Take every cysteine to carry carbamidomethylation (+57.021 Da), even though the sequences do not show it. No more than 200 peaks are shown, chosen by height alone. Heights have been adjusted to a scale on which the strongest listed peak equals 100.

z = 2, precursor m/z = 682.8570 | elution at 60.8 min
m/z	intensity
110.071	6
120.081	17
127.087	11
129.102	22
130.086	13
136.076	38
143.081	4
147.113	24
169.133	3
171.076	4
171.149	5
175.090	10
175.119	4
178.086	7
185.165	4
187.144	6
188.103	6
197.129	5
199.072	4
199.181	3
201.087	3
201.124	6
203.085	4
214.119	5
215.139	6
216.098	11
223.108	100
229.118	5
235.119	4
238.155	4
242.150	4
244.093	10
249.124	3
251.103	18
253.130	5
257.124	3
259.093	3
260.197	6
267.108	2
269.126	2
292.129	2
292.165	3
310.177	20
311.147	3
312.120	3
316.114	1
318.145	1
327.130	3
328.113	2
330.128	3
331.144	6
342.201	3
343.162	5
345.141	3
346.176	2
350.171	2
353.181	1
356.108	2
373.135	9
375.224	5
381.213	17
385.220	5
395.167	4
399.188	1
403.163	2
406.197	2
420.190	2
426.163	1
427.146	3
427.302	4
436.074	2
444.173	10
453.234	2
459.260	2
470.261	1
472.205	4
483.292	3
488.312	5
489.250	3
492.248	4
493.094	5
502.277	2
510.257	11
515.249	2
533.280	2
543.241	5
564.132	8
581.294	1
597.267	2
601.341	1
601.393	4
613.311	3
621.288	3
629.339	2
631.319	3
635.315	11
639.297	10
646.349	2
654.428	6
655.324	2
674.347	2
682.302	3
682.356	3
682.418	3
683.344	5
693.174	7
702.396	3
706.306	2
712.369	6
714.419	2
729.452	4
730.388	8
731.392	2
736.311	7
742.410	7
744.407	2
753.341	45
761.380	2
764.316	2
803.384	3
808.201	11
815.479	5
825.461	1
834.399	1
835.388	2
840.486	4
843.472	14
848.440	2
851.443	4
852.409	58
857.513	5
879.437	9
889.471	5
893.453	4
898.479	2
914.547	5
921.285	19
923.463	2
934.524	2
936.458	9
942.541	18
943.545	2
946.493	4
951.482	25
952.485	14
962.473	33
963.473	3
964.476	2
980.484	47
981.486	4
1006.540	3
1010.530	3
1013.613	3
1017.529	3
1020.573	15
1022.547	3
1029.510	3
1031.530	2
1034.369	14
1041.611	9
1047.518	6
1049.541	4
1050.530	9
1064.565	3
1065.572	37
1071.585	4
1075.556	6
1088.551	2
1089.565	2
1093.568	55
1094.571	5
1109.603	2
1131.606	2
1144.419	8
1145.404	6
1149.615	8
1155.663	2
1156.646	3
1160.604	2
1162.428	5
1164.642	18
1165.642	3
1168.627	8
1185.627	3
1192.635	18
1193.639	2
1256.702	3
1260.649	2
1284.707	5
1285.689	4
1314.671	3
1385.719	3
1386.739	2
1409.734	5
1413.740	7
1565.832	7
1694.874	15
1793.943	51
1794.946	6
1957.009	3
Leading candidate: NTEYQQLLDIK
Confidence: 90%
Molecular formula: C60H97N15O21; Precursor mass error: +0.8 ppm; Explained intensity: 13%; Bond coverage: 9 of 10; Peptide ends: one end was not made by the enzyme
Interpreted peaks: [(147.11, "y1"), (260.20, "y2"), (375.22, "y3"), (488.31, "y4"), (601.39, "y5"), (729.45, "y6"), (857.51, "y7"), (1020.57, "y8"), (1149.62, "y9"), (216.10, "b2"), (345.14, "b3"), (764.32, "b6"), (129.10, "y1-H2O"), (130.09, "y1-NH3"), (840.49, "y7-NH3"), (502.28, "y8-NH3(2+)"), (1131.61, "y9-H2O"), (199.07, "b2-NH3"), (327.13, "b3-H2O"), (328.11, "b3-NH3"), (188.10, "a2"), (674.35, "parent-NH3(2+)"), (136.08, "imm. Y")]

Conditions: The protease used was trypsin. What were the spectra measured on? Orbitrap Exploris 480.